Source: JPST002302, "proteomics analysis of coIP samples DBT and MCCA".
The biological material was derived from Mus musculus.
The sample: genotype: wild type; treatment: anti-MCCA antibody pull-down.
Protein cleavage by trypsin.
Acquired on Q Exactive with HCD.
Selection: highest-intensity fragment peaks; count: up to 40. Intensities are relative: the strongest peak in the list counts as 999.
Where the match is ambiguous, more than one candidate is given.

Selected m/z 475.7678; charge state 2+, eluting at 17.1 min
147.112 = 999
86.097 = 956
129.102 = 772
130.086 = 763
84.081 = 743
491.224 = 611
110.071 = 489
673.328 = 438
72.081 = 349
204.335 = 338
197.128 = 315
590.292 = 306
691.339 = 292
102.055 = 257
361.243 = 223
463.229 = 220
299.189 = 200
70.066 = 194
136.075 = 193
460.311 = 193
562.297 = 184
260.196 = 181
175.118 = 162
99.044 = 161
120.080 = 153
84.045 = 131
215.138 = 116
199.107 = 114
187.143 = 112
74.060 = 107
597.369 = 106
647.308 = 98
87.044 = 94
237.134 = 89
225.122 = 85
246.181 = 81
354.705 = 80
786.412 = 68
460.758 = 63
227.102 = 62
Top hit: [Gln->pyro-Glu]-QLEHVTIK
Est. probability: 99%
Mods: cyclisation to pyroglutamate on the N-terminus; Monoisotopic mass: 949.5233 Da; Precursor mass error: -2.3 ppm; Protein: Laforin (Epm2a, Q9WUA5); Position in protein: 171-178; Order not fixed by the main ion series: Q1-L2
Annotated peaks:
147.112 = 999 "y1"
86.097 = 956 "imm(L/I)"
129.102 = 772 "y1-H2O"
130.086 = 763 "y1-NH3"
84.081 = 743 "imm(K-NH3)"
491.224 = 611 "b4"
110.071 = 489 "imm(H)"
673.328 = 438 "b6-H2O"
72.081 = 349 "imm(V)"
204.335 = 338 "n/a"
197.128 = 315 "a2"
590.292 = 306 "b5"
691.339 = 292 "b6"
102.055 = 257 "imm(E)"
361.243 = 223 "y3"
463.229 = 220 "a4"
299.189 = 200 "y5(2+)"
70.066 = 194 "n/a"
136.075 = 193 "n/a"
460.311 = 193 "y4"
562.297 = 184 "a5"
260.196 = 181 "y2"
175.118 = 162 "n/a"
99.044 = 161 "n/a"
120.080 = 153 "n/a"
84.045 = 131 "a1"
215.138 = 116 "internal-TI"
199.107 = 114 "n/a"
187.143 = 112 "internal-TI-CO"
74.060 = 107 "imm(T)"
597.369 = 106 "y5"
647.308 = 98 "n/a"
87.044 = 94 "n/a"
237.134 = 89 "internal-HV"
225.122 = 85 "b2"
246.181 = 81 "n/a"
354.705 = 80 "y6-H2O(2+)"
786.412 = 68 "b7-H2O"
460.758 = 63 "n/a"
227.102 = 62 "n/a"